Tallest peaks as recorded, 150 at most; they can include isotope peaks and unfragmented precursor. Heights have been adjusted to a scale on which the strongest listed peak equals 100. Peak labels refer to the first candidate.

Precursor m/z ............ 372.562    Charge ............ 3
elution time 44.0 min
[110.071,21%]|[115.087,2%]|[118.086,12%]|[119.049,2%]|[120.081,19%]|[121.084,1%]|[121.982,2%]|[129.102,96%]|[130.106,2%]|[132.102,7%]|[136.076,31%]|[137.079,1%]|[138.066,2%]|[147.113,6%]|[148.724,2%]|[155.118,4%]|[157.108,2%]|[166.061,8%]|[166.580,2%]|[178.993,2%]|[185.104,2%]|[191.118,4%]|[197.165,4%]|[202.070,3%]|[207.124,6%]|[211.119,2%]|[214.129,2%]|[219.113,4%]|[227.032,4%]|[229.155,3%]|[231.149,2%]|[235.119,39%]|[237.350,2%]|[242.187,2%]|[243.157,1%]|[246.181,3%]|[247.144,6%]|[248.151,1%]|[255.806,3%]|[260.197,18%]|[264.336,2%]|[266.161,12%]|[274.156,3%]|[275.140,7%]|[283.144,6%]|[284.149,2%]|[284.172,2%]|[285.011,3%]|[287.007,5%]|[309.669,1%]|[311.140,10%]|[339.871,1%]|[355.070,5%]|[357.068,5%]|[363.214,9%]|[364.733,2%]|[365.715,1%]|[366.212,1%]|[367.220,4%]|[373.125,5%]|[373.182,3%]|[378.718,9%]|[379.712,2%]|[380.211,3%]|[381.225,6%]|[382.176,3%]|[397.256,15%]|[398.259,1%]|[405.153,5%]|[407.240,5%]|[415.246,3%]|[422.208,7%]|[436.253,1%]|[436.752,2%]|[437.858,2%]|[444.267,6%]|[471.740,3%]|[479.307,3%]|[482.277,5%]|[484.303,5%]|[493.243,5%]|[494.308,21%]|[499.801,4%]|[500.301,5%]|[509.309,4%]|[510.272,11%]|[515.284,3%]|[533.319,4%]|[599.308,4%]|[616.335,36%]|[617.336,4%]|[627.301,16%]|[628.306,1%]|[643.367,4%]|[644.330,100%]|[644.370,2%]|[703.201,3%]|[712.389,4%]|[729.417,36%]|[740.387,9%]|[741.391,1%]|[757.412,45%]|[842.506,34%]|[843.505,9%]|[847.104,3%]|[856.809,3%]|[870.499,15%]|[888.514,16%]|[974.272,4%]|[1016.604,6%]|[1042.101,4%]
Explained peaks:
118.086: y1 +V
246.181: y2 +K
157.108: b2^2 +RR
515.284: b4 +AM
644.330: b5 +E
757.412: b6 +L
870.499: b7 +L
499.801: b8^2 +K
229.155: y2-17
367.220: b3-17
627.301: b5-17
740.387: b6-17
616.335: a5
729.417: a6
842.506: a7
617.336: a5 iso1
628.306: b5-17 iso1
741.391: b6-17 iso1
843.505: a7 iso1
First choice: RRAMELLKV
Match confidence: 99%
Chemical formula: C48H90N16O12S
Calculated monoisotopic mass: 1114.6645 Da
Share of listed intensity explained: 36%
Backbone bonds with an ion: 6 of 8
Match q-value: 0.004
Source protein: Large ribosomal subunit protein eL36 (RPL36, Q9Y3U8)
Position in protein: 55-63
Taxon: Homo sapiens
Neutral mass: 1114.664 Da

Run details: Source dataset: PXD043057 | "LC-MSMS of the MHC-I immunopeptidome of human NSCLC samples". Sample: Homo sapiens. Conditions of this sample: material: lung tumor tissue; clinical group: non-small cell lung carcinoma; extract: MHC class I immunoprecipitation (W6/32), eluted peptides. The peptides under study were measured in the absence of a protease digestion step. Instrument = orbitrap.